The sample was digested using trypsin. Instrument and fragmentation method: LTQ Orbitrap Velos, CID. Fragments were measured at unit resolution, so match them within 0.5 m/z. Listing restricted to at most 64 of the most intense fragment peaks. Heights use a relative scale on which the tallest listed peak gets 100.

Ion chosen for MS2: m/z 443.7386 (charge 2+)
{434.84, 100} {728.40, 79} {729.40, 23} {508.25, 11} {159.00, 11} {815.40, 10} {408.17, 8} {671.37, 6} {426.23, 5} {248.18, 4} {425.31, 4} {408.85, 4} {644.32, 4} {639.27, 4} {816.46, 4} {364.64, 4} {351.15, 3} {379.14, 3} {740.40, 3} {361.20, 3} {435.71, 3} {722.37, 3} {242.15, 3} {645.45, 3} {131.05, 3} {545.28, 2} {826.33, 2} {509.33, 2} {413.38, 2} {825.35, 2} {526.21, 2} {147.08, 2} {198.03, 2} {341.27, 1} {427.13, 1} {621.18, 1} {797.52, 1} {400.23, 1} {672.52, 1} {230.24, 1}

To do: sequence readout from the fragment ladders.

Precursor record: m/z 443.7386 | charge 2+ | neutral mass 885.463 Da.

y ions read from the C-terminal end; the starting point is water plus a proton (19.018):
y1 147.08: +128.06 = K/Q
y2 248.18: +101.10 = T
y4 508.25: +260.07 = a gap that fits E + M, or F + L/I, or L/I + M(+15.99), or P + Y (order open)
y5 671.37: +163.12 = Y
y6 728.40: +57.03 = G
y7 815.40: +87.00 = S
From the last y ion to the whole peptide (MH+): 71.07 = A

b series, read from the N-terminus, starting from a proton (1.007):
b2 159.00: +157.99 = a gap that fits A + S, or G + T (order open)
b4 379.14: +220.14 = a gap that fits G + Y (order open)
b5 526.21: +147.07 = F
b6 639.27: +113.06 = L/I
b7 740.40: +101.13 = T
From the final b ion to the whole peptide (MH+ minus water): 128.06 = K/Q

matched_peptide = ASGYFLTK; calculated_mass = 885.460 Da. The mass differences alone cannot distinguish L from I or K from Q.

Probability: 99%
Labelled peaks: a2+ (131.05), y1+ (147.08), b2+ (159.00), b3-H2O+ (198.03), y2+ (248.18), a4+ (351.15), y6++ (364.64), b4+ (379.14), y7++ (408.17), parent-H2O++ (434.84), y4+ (508.25), y4+ iso1 (509.33), b5+ (526.21), b6+ (639.27), y5+ (671.37), y5+ iso1 (672.52), b7-H2O+ (722.37), y6+ (728.40), y6+ iso1 (729.40), b7+ (740.40), y7+ (815.40), y7+ iso1 (816.46)